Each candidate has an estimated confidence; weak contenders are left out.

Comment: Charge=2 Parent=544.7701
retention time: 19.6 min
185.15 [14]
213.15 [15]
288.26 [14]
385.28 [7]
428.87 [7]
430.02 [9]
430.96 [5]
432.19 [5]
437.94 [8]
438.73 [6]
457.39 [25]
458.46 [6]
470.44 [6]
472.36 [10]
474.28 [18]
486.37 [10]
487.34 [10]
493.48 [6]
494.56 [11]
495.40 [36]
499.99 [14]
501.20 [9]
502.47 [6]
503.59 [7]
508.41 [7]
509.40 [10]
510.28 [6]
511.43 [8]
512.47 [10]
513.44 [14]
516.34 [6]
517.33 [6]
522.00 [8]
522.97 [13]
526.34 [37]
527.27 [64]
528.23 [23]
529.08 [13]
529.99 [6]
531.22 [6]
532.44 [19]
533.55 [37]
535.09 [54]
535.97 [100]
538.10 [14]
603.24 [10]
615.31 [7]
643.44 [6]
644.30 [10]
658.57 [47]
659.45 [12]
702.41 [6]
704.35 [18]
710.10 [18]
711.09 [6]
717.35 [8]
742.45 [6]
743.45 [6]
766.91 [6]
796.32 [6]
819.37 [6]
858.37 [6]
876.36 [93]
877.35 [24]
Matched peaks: [(474.28, "y4"), (603.24, "y5 +E"), (704.35, "y6 +T"), (819.37, "y7 +D"), (876.36, "y8 +G"), (495.40, "y9^2+ +L"), (213.15, "b2 +VL"), (385.28, "b4 +GD"), (615.31, "b6 +TE"), (858.37, "y8-H2O"), (185.15, "a2"), (486.37, "b5 or y9-H2O^2+"), (535.97, "precursor-H2O^2+"), (877.35, "y8 13C")]
ID: VLGDTENGQR
Est. probability: 99%
Elemental formula: C43H73N15O18 | Share of listed intensity explained: 36%

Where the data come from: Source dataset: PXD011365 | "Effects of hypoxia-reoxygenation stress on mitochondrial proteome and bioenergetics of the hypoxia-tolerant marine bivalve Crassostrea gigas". The specimen is from Magallana gigas. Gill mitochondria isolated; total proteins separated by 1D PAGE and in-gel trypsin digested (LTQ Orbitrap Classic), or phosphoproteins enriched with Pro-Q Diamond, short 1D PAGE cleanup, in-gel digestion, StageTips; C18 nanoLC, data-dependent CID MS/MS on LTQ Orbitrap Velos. The sample: material: gill mitochondria; extract: phosphoprotein-enriched mitochondrial proteins. Digestion enzyme: trypsin. Fragmentation used: CID. Fragment tolerance: 0.5 m/z.